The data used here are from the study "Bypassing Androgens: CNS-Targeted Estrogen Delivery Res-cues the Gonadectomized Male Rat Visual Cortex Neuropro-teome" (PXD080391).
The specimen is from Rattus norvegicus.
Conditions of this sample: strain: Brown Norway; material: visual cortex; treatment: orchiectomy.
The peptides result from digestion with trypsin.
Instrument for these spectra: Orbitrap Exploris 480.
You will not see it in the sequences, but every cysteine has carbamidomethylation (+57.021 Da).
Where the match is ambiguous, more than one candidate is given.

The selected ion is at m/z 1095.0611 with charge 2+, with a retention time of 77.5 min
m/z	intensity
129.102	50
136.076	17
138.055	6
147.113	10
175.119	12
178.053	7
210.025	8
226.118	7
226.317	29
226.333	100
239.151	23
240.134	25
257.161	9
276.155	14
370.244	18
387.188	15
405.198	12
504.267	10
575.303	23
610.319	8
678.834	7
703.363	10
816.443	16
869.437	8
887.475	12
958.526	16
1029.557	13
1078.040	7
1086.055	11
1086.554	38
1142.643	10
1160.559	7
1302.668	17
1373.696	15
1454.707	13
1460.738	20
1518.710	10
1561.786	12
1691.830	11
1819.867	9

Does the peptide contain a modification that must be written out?
Negative.

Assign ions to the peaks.
147.11 y1
276.16 y2
405.20 y3
504.27 y4
575.30 y5
703.36 y6
816.44 y7
887.48 y8
958.53 y9
1029.56 y10
1142.64 y11
1302.67 y12
1460.74 y14
1561.79 y15
1819.87 y17
257.16 b2
370.24 b3
1160.56 b10
129.10 y1-H2O
387.19 y3-H2O
239.15 b2-H2O
240.13 b2-NH3
610.32 b5-H2O
869.44 b8-H2O
678.83 b13-NH3++
1086.06 parent-H2O++
1086.55 parent-NH3++

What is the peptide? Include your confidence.
QKLEETSACLAAALQAVEEK (confidence 99%)

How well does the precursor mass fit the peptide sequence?
Taking 1095.0596 as the calculated m/z, the error equals +1.4 ppm.

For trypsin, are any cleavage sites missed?
The sequence shows 1: after K2.

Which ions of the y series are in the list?
y1, y2, y3, y4, y5, y6, y7, y8, y9, y10, y11, y12, y14, y15 and y17.

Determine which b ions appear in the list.
b2, b3 and b10.